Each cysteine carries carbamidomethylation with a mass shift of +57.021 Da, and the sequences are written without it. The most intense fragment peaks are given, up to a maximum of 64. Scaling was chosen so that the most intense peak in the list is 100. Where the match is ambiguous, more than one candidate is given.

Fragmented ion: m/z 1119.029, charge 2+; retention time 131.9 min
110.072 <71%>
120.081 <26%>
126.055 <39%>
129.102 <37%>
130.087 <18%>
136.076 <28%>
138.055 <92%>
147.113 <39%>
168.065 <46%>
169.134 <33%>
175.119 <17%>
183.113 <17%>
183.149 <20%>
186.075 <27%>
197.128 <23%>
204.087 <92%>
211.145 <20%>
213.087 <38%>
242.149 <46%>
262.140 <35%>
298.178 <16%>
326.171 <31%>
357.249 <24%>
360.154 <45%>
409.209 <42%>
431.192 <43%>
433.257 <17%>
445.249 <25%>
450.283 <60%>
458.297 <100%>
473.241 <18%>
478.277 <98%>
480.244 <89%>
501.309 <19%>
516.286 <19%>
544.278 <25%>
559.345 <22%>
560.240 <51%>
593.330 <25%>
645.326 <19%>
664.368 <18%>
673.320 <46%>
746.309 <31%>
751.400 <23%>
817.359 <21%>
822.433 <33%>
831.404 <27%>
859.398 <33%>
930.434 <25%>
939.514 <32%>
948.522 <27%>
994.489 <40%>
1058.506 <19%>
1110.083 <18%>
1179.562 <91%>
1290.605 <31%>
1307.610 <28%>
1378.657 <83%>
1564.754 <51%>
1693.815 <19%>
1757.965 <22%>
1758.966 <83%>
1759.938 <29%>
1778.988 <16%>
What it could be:
* LPDFAEWAQGQGDASAIAFDK, 99%
Mods: none
Chemical formula: C101H145N25O33
Monoisotopic mass: 2236.0437 Da
Matched intensity: 50%
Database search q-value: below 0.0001
Fragment annotation:
1179.562 y12
480.244 y4
1378.657 y14
560.240 internal PDFAE
1564.754 y15
673.320 b6
360.154 internal PDF
431.192 internal PDFA
409.209 y3
994.489 y10
147.113 y1
129.102 y1-18
262.140 y2
822.433 y8
859.398 b7
1290.605 y13-17
326.171 b3
1307.610 y13
831.404 a7
120.081 immonium F
593.330 y5
445.249 a4
544.278 b5
930.434 b8
751.400 y7
211.145 b2
183.149 a2
645.326 a6
1058.506 b9
516.286 a5
130.087 y1-17
473.241 b4
664.368 y6
298.178 a3
Likely co-fragmented peptide: GIAVHPELFSIDNGLLTPTLK, charge 2, m/z 1118.12; its peaks: b3 242.149, y4 458.297, b5 478.277, y5 559.345, y16 1757.965

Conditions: Sample: Mus musculus. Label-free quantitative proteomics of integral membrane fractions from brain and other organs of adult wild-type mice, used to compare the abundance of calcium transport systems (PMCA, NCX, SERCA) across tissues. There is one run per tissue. Sample conditions: genotype: wild type; material: intestine; extract: integral membrane fraction (carbonate-extracted); time: adult. The proteins had been digested by trypsin.